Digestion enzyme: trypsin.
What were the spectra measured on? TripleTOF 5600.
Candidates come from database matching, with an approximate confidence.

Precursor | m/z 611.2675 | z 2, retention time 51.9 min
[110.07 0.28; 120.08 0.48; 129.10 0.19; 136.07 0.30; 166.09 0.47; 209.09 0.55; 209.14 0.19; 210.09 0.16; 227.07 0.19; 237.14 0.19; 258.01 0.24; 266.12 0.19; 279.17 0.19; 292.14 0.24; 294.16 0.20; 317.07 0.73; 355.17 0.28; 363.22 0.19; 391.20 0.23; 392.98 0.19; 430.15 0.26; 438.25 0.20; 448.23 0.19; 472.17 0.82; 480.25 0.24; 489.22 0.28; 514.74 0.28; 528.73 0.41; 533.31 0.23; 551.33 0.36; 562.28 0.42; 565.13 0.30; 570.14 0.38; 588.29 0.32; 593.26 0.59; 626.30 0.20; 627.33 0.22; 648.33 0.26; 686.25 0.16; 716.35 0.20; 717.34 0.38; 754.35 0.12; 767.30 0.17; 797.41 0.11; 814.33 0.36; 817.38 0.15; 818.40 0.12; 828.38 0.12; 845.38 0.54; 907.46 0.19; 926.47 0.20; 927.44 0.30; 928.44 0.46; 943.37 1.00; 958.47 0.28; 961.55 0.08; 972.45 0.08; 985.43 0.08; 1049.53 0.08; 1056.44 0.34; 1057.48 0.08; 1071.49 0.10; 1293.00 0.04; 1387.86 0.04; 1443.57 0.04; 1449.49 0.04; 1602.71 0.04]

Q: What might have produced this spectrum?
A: GAS[Phospho]PGHVQELF
Reliability: 99%

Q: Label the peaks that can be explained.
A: y1 at 166.09 | y2 at 279.17 | y8 at 926.47 | b7 at 686.25 | b8 at 814.33 | b9 at 943.37 | b10 at 1056.44 | b10++ at 528.73 | b6-H3PO4 at 489.22 | b7-H3PO4 at 588.29 | b8-H3PO4 at 716.35 | b9-H3PO4 at 845.38 | b10-H3PO4 at 958.47 | precursor-H3PO4++ at 562.28 | PGH internal at 292.14 | imm(H) at 110.07 | imm(F) at 120.08

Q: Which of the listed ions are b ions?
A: b7, b8, b9 and b10.

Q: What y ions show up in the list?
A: y1, y2 and y8.

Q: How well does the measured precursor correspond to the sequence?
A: The expected m/z is 611.2686, making the error -1.8 ppm.